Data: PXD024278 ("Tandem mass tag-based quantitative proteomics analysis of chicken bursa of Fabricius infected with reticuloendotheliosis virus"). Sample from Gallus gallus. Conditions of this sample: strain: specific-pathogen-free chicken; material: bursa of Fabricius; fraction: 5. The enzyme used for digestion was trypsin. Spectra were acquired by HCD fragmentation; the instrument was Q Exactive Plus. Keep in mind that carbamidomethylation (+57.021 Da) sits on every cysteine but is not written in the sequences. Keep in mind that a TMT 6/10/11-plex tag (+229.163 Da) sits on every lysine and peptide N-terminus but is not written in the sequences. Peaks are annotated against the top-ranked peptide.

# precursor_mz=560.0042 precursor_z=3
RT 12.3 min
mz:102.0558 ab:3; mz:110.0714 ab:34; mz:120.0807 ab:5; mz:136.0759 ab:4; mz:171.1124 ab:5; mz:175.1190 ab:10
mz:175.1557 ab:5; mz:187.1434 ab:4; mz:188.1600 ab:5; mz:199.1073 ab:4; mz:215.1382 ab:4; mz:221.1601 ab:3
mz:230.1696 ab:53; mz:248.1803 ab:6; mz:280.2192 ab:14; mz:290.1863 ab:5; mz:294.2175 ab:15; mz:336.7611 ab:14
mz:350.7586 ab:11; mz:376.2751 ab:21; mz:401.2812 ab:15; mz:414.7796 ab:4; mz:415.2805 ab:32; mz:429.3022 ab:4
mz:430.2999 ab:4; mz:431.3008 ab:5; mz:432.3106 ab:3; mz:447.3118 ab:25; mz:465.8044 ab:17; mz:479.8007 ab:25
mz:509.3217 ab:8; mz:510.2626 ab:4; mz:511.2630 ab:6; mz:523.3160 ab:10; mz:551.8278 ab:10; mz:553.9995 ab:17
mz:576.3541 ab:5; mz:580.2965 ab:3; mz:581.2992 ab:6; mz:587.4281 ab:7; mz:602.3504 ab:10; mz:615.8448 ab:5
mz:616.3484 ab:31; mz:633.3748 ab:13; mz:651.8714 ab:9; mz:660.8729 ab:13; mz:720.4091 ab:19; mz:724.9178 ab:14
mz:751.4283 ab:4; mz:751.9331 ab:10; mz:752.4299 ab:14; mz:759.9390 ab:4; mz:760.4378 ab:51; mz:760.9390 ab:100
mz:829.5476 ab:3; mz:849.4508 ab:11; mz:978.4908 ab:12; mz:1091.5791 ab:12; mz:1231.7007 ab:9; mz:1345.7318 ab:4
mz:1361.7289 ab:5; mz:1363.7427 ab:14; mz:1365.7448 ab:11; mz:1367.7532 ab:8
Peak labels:
102.0558	immonium E
230.1696	tag ion
294.2175	b1(2+)
350.7586	b2(2+)
376.2751	y1
415.2805	b3(2+)
429.3022	y2-18
447.3118	y2
479.8007	b4(2+)
523.3160	b5(2+)
551.8278	b6(2+)
553.9995	prec-18(3+)
576.3541	y3
587.4281	b1
616.3484	b7(2+)
633.3748	y4
651.8714	b8(2+)
720.4091	y5
829.5476	b3
849.4508	y6
978.4908	y7
1091.5791	y8
1231.7007	b7
Match: KIEESGEAK (99%)
Modified residues: only the fixed ones
Calculated monoisotopic mass: 1676.9917 Da
Explained intensity: 43%
Observed mass: 1676.991 Da